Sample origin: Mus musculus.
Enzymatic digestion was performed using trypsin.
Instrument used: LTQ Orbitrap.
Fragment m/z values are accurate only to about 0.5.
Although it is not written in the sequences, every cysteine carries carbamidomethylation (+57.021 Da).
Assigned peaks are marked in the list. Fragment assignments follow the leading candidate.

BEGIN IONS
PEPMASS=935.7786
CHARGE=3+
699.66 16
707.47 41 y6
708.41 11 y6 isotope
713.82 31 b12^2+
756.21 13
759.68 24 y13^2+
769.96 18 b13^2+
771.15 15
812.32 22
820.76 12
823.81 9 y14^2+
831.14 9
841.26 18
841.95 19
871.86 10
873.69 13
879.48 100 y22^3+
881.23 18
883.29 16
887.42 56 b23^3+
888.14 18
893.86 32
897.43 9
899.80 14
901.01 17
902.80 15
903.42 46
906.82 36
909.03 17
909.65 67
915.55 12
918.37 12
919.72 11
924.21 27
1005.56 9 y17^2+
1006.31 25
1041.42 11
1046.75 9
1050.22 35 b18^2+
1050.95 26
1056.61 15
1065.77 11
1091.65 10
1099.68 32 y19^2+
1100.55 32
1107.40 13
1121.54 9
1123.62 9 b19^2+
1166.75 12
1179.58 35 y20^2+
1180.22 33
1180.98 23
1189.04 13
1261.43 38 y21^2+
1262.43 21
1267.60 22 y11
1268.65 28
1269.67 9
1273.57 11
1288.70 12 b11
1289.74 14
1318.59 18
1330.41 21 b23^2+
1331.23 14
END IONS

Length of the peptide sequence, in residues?
Its length is 24 residues.

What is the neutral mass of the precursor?
The calculation (m/z − 1.00728) × 3 returns 2804.314 Da.

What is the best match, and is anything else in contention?
VANYCSTHLLEHITTNEDFRAADK
Posterior probability: 0.99

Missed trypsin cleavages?
1 skipped, after R20.

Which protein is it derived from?
Protein phosphatase 1B (Ppm1b, P36993), residues 67 to 90.